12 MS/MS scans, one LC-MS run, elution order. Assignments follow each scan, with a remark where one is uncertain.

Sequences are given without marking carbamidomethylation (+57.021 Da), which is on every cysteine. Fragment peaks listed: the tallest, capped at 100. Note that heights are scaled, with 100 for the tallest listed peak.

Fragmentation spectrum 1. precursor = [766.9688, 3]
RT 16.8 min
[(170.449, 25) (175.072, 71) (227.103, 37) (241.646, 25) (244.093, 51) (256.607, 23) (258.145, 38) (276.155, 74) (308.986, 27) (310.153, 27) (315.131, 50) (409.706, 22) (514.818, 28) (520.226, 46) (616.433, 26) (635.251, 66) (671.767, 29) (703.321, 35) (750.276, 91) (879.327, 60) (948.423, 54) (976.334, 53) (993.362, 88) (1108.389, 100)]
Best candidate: SSSAKPESSSNEDNEDDEDEK
ID confidence: 90%
Calculated monoisotopic mass: 2297.8891 Da
Bond coverage: 9 of 20
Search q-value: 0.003
Taxon: Entamoeba histolytica
Peak annotations: b2 = 175.072, PE internal = 227.103, b3-H2O = 244.093, y2-H2O = 258.145, y2 = 276.155, b4-H2O = 315.131, y4 = 520.226, y5 = 635.251, y6 = 750.276, y7 = 879.327, b10 = 948.423, y8-NH3 = 976.334, y8 = 993.362, y9 = 1108.389

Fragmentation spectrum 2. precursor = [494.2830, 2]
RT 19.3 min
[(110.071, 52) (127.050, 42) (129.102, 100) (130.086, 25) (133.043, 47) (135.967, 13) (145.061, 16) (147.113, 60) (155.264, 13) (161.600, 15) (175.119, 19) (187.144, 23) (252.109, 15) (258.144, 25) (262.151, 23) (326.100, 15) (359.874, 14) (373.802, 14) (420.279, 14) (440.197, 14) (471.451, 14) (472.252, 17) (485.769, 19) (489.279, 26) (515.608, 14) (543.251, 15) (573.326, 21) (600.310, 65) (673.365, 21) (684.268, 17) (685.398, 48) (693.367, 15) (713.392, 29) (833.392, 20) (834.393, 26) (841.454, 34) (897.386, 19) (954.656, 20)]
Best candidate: SRVEQLQK
ID confidence: 80%
Could also be: something else - 20%
Peak annotations: y1-H2O = 129.102, y1-NH3 = 130.086, y1 = 147.113, y2-NH3 = 258.144, b4 = 472.252, p-NH3^2+ = 485.769, b5 = 600.310, a6 = 685.398, b6 = 713.392, b7 = 841.454

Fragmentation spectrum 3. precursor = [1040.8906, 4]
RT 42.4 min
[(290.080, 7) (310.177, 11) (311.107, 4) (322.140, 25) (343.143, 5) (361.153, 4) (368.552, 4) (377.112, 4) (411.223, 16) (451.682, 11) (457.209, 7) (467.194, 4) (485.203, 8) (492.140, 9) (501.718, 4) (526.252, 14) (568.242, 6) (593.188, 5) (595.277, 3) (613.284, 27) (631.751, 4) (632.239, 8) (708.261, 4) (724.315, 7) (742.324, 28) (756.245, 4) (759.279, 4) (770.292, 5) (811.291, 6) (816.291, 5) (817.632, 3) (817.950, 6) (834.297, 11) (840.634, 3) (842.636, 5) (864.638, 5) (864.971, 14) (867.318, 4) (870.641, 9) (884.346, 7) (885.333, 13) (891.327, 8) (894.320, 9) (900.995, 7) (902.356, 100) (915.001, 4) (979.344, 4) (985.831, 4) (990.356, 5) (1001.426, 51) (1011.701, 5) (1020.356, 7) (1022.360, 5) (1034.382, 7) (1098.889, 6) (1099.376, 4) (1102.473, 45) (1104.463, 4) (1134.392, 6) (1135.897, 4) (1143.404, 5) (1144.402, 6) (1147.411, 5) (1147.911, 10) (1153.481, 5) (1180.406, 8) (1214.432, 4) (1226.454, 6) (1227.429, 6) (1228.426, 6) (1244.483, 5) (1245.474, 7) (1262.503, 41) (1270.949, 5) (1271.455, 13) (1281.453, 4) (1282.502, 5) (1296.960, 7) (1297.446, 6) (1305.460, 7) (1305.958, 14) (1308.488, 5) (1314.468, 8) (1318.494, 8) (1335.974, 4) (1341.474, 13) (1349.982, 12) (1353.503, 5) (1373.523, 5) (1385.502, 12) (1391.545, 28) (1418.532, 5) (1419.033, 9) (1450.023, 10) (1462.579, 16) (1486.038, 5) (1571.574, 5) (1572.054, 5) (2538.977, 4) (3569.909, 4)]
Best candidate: none found

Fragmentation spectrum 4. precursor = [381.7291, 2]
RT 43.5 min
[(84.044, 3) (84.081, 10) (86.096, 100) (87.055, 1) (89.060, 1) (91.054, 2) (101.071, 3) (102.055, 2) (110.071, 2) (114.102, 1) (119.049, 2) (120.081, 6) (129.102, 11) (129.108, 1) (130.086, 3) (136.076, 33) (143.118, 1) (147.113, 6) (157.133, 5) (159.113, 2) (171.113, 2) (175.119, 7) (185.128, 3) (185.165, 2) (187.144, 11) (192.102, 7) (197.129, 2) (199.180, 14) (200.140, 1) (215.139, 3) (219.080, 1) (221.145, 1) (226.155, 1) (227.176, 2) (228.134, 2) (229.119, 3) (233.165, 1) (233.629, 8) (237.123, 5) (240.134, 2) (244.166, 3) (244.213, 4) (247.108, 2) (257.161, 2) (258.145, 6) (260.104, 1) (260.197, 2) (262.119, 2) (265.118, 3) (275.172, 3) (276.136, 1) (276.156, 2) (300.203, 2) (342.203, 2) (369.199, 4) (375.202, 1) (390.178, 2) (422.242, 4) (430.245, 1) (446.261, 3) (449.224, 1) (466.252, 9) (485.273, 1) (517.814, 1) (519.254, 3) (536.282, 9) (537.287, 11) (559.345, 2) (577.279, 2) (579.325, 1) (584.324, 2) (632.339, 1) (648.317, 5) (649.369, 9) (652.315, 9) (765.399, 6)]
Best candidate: LINGFAK
ID confidence: 65%
Could also be: something else - 35%
Peak annotations: K-NH3 immonium = 84.081, L/I immonium = 86.096, N immonium = 87.055, F immonium = 120.081, y1-H2O = 129.102, y1-NH3 = 130.086, y1 = 147.113, a2 = 199.180, y2-H2O = 200.140, b2 = 227.176, IN internal = 228.134, GFA internal = 276.136, NGFA internal = 390.178, y4 = 422.242, y5-NH3 = 519.254, y5 = 536.282, y6-NH3 = 632.339, y6 = 649.369
Another precursor seems to contribute: YTILDAPGHR, 3+, precursor 381.54. Ions: y1 = 175.119, b2 = 265.118, y3 = 369.199, y4 = 466.252, y5 = 537.287, y6 = 652.315, y7 = 765.399

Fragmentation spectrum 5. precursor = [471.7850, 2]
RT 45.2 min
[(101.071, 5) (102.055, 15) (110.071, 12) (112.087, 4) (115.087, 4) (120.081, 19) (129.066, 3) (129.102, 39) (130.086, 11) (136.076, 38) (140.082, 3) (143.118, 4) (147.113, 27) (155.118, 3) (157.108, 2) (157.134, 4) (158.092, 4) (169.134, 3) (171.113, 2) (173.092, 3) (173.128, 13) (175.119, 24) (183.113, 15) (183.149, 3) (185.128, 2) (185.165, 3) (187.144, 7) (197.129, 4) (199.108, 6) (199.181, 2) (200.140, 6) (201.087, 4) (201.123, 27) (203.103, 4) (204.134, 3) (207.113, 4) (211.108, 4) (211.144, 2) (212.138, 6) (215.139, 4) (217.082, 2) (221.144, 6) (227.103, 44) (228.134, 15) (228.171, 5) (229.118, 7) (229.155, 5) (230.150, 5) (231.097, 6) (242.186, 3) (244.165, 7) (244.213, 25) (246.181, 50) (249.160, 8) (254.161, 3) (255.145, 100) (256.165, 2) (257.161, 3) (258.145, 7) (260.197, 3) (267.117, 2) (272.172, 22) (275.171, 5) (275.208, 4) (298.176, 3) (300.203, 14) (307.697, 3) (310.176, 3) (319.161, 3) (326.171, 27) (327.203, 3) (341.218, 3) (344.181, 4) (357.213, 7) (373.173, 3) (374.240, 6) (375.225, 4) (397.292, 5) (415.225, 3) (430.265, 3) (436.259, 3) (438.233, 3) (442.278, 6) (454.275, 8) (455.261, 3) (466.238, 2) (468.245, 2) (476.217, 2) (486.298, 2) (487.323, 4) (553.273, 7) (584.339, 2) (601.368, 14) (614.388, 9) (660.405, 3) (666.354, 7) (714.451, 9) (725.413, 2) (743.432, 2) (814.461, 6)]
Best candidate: EVINIVQK
ID confidence: 95%
Calculated monoisotopic mass: 941.5546 Da
Bond coverage: 6 of 7
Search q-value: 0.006
Taxon: Entamoeba histolytica
Peak annotations: Q immonium = 101.071, a1 = 102.055, y1-H2O = 129.102, y1-NH3 = 130.086, y1 = 147.113, a2 = 201.123, b2-H2O = 211.108, b2 = 229.118, y4^2+ = 244.165, y2-H2O = 257.161, y2-NH3 = 258.145, y2 = 275.171, y3-NH3 = 357.213, y3 = 374.240, b4-H2O = 438.233, y4 = 487.323, y5-NH3 = 584.339, y5 = 601.368, y6 = 714.451
Another precursor seems to contribute: LTEAALAEPEIKK, 3+, precursor 471.61. Ions: b2 = 215.139, y2 = 275.208, b3 = 344.181, y5 = 614.388, y6 = 743.432, y7 = 814.461

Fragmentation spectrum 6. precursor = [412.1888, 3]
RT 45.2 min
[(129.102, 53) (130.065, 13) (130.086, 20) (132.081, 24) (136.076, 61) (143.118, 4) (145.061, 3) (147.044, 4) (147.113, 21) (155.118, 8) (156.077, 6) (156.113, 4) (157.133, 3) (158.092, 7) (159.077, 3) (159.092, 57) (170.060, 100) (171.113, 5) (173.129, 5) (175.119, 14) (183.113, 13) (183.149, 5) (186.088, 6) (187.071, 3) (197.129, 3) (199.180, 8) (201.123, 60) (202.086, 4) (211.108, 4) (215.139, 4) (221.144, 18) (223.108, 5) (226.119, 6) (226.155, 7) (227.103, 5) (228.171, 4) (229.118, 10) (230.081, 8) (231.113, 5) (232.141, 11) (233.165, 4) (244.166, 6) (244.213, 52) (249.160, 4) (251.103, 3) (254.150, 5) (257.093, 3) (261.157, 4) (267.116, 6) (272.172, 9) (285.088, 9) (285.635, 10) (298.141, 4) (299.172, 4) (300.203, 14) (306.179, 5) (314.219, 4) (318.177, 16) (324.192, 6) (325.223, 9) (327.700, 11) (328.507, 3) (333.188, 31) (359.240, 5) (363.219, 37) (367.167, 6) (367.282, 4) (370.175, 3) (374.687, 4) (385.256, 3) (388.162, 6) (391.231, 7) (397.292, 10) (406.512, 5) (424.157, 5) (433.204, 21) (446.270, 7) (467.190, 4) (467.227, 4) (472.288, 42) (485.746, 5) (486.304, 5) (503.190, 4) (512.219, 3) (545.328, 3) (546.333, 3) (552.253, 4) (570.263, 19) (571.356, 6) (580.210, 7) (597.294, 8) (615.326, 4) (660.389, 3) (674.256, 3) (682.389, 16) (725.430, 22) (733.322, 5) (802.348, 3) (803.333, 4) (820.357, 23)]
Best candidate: none found

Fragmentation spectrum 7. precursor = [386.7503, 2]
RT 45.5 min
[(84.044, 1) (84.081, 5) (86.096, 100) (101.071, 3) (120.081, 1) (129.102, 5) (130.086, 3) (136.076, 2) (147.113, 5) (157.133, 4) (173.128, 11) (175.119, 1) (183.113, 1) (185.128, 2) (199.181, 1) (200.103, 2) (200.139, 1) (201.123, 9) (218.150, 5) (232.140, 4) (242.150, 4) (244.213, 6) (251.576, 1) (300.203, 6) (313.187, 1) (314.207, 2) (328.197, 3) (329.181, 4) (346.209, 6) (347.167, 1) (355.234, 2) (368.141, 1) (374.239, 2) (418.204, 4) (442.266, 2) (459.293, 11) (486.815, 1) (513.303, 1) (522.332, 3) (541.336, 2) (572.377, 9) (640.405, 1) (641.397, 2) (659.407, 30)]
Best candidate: ISILQAK
ID confidence: 98%
Calculated monoisotopic mass: 771.4854 Da
Bond coverage: 6 of 6
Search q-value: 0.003
Taxon: Entamoeba histolytica
Peak annotations: Q-NH3 immonium = 84.044, K-NH3 immonium = 84.081, L/I immonium = 86.096, Q immonium = 101.071, y1-H2O = 129.102, y1-NH3 = 130.086, y1 = 147.113, a2 = 173.128, b2-H2O = 183.113, QA internal = 200.103, y2-H2O = 200.139, b2 = 201.123, y2 = 218.150, LQ internal = 242.150, LQA internal = 313.187, b3 = 314.207, y3-H2O = 328.197, y3-NH3 = 329.181, y3 = 346.209, ILQ internal = 355.234, y4-NH3 = 442.266, y4 = 459.293, y5 = 572.377, y6-H2O = 641.397, y6 = 659.407
Another precursor seems to contribute: KLIADVVADGR, 3+, precursor 386.23. Ions: y1 = 175.119, y2 = 232.140, y3 = 347.167, y4 = 418.204, b5 = 541.336, b6 = 640.405

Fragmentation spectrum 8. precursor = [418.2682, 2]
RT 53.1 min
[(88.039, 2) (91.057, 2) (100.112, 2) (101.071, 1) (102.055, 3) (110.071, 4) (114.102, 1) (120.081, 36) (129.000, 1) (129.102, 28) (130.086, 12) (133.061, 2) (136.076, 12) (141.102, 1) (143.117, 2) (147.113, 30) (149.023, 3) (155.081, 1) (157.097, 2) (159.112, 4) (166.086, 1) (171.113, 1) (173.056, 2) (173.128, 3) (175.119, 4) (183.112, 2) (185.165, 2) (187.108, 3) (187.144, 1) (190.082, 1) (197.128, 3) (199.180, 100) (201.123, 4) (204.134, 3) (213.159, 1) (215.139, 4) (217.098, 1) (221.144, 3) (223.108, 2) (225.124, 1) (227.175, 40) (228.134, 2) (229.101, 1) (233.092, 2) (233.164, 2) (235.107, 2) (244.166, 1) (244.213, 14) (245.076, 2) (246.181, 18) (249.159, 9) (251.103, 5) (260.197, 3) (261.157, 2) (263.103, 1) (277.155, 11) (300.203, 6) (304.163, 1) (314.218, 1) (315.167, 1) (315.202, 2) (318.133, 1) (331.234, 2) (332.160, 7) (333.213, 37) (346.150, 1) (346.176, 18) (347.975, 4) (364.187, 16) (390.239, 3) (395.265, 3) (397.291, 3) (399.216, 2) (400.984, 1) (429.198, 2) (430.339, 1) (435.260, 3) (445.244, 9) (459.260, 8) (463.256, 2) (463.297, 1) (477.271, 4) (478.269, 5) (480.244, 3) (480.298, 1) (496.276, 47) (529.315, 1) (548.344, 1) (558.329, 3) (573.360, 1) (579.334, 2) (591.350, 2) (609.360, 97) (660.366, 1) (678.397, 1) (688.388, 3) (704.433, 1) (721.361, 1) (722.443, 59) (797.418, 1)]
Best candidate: ILIYSVK
ID confidence: 98%
Calculated monoisotopic mass: 834.5215 Da
Bond coverage: 6 of 6
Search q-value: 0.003
Taxon: Entamoeba histolytica
Peak annotations: y1-H2O = 129.102, y1-NH3 = 130.086, Y immonium = 136.076, y1 = 147.113, SV-CO internal = 159.112, SV internal = 187.108, a2 = 199.180, YS-CO internal = 223.108, b2 = 227.175, YS-H2O internal = 233.092, y2 = 246.181, IY-CO internal = 249.159, YS internal = 251.103, IY internal = 277.155, y3-H2O = 315.202, y3 = 333.213, IYS-H2O internal = 346.176, IYS internal = 364.187, LIY internal = 390.239, IYSV internal = 463.256, LIYS internal = 477.271, y4-H2O = 478.269, y4 = 496.276, y5-H2O = 591.350, y5 = 609.360, y6-H2O = 704.433, y6 = 722.443

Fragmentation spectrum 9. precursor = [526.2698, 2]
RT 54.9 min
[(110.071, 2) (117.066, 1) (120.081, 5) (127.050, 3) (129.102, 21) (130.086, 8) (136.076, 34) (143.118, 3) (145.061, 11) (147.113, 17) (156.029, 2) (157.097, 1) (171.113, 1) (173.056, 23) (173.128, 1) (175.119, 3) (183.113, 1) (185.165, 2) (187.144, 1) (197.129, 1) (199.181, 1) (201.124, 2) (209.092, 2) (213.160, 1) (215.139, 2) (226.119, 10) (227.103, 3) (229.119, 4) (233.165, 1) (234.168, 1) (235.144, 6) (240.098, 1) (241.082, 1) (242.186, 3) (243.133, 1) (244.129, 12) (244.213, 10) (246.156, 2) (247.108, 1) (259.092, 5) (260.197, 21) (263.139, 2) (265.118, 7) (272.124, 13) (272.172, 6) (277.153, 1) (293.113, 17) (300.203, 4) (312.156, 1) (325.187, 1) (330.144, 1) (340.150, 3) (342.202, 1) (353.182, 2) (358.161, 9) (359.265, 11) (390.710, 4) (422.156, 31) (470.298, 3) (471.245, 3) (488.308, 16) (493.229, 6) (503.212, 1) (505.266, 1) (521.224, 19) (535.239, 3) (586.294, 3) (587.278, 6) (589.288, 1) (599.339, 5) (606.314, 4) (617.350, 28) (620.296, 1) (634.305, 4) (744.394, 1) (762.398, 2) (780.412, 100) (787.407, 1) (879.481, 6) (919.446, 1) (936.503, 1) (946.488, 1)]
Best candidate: unknown

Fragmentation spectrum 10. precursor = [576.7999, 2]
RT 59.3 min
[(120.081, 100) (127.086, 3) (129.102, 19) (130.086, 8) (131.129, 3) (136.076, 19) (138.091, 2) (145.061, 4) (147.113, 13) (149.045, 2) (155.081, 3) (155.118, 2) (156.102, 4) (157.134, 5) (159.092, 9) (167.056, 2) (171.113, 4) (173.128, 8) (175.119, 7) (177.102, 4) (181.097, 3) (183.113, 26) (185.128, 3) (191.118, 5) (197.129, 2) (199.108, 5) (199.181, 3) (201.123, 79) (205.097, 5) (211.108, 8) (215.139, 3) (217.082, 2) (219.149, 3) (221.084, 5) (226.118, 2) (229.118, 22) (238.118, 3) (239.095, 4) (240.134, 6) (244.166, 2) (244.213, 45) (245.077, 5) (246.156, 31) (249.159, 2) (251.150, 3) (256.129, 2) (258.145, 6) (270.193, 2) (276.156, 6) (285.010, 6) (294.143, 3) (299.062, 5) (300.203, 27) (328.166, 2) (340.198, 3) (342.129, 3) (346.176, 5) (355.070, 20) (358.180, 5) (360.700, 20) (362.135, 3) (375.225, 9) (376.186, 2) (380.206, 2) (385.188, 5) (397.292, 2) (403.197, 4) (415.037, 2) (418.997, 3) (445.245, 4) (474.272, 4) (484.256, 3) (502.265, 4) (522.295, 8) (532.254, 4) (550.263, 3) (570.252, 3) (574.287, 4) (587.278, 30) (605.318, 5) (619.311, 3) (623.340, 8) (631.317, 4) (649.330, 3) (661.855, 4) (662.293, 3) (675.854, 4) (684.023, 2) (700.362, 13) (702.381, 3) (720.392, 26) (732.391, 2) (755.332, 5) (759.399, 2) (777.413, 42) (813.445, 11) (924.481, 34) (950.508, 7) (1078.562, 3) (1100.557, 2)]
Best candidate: EVFGPTFVEK
ID confidence: 99%
Calculated monoisotopic mass: 1151.5863 Da
Bond coverage: 8 of 9
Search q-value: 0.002
Taxon: Entamoeba histolytica
Peak annotations: F immonium = 120.081, GP-CO internal = 127.086, y1-H2O = 129.102, y1-NH3 = 130.086, y1 = 147.113, GP internal = 155.081, PT-CO internal = 171.113, FG-CO internal = 177.102, PT-H2O internal = 181.097, PT internal = 199.108, a2 = 201.123, FG internal = 205.097, b2-H2O = 211.108, b2 = 229.118, GPT-H2O internal = 238.118, GPT internal = 256.129, y2-H2O = 258.145, y2 = 276.156, PTF-H2O internal = 328.166, PTF internal = 346.176, b3-H2O = 358.180, y6^2+ = 360.700, y3 = 375.225, b3 = 376.186, y7-H2O^2+ = 380.206, FGPT internal = 403.197, PTFV internal = 445.245, y4 = 522.295, PTFVE internal = 574.287, y5 = 623.340, y6-H2O = 702.381, y6 = 720.392, y7-H2O = 759.399, y7 = 777.413, y8 = 924.481

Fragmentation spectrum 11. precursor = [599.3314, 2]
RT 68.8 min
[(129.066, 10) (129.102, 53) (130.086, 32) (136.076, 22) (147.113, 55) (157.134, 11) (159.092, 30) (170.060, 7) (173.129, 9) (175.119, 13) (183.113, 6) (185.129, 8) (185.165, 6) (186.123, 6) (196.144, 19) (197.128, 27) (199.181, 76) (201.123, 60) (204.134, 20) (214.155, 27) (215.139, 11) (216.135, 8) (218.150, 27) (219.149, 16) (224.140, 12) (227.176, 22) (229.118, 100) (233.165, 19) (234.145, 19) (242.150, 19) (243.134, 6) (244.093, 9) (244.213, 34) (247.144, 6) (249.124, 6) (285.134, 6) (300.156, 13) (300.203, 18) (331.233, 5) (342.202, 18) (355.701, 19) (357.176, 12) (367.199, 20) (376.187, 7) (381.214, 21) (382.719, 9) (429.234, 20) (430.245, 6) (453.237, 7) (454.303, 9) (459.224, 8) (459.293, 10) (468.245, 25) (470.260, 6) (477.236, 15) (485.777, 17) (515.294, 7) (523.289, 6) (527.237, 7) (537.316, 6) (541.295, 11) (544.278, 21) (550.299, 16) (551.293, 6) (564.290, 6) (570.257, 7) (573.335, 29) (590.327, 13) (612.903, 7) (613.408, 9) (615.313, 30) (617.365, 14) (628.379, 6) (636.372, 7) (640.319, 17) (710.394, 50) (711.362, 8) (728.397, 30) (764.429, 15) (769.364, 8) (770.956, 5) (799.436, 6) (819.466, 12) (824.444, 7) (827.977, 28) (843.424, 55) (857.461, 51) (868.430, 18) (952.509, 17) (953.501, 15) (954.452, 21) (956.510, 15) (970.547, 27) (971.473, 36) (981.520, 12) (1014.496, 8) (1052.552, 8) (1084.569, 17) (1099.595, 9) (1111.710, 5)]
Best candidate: QILDAIYFSK
ID confidence: 98%
Calculated monoisotopic mass: 1196.6441 Da
Bond coverage: 8 of 9
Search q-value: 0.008
Peak annotations: y1-H2O = 129.102, y1-NH3 = 130.086, Y immonium = 136.076, y1 = 147.113, a2 = 214.155, y2-H2O = 216.135, b2-H2O = 224.140, y2 = 234.145, b2 = 242.150, LDA internal = 300.156, ILD internal = 342.202, y6-H2O^2+ = 355.701, y3 = 381.214, b4-NH3 = 453.237, b4 = 470.260, b5-H2O = 523.289, b5 = 541.295, y4 = 544.278, p-H2O^2+ = 590.327, b6-H2O = 636.372, y6-H2O = 710.394, y6 = 728.397, b7-H2O = 799.436, y7 = 843.424, y8 = 956.510

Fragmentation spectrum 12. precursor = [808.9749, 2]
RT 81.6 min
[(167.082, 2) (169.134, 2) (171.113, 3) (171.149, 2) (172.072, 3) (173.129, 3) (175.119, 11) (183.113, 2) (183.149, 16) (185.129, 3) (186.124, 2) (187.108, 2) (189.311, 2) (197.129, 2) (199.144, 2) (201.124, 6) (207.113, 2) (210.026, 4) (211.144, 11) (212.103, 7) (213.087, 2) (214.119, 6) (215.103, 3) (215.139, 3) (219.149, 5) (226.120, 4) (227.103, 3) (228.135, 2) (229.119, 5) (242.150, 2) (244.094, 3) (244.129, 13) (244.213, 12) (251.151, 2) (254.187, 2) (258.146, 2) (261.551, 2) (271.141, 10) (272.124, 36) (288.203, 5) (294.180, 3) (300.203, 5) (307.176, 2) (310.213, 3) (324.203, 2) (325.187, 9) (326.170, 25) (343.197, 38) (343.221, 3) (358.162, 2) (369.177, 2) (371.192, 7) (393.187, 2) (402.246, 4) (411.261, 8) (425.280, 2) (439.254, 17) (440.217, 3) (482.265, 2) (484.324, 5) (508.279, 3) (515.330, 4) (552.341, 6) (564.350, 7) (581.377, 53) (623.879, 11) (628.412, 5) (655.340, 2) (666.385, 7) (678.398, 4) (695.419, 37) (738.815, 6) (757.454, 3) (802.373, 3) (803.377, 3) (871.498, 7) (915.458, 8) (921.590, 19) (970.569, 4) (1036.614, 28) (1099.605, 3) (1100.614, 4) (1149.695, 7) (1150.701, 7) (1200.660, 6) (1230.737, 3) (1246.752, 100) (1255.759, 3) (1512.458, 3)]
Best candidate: VNGVPLDLINPPVLR picked at isotope +1
ID confidence: 90%
Calculated monoisotopic mass: 1614.9457 Da
Bond coverage: 11 of 14
Peak annotations: VP-CO internal = 169.134, NG internal = 172.072, y1 = 175.119, PL-CO internal = 183.149, a2 = 186.124, VP internal = 197.129, LD-CO internal = 201.124, PL internal = 211.144, NP internal = 212.103, b2 = 214.119, IN internal = 228.135, LD internal = 229.119, b3 = 271.141, y2 = 288.203, PPV internal = 294.180, VPL internal = 310.213, INP internal = 325.187, PLD internal = 326.170, PLDL internal = 439.254, y4 = 484.324, PLDLI internal = 552.341, y5-NH3 = 564.350, y5 = 581.377, y11^2+ = 623.879, PLDLIN internal = 666.385, y6-NH3 = 678.398, y6 = 695.419, y8 = 921.590, y9 = 1036.614, y10 = 1149.695, y10 13C = 1150.701, y11 = 1246.752

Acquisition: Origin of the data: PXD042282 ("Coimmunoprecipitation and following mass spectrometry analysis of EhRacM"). The sample analysed here came from Entamoeba histolytica HM-1:IMSS. Conditions of this sample: strain: HM-1:IMSS; material: trophozoites; genotype: HA-EhRacM overexpression; treatment: DSP crosslinking; medium: BIS medium; extract: anti-HA co-immunoprecipitation eluate. The sample was digested using trypsin. Instrument | Orbitrap Fusion Lumos.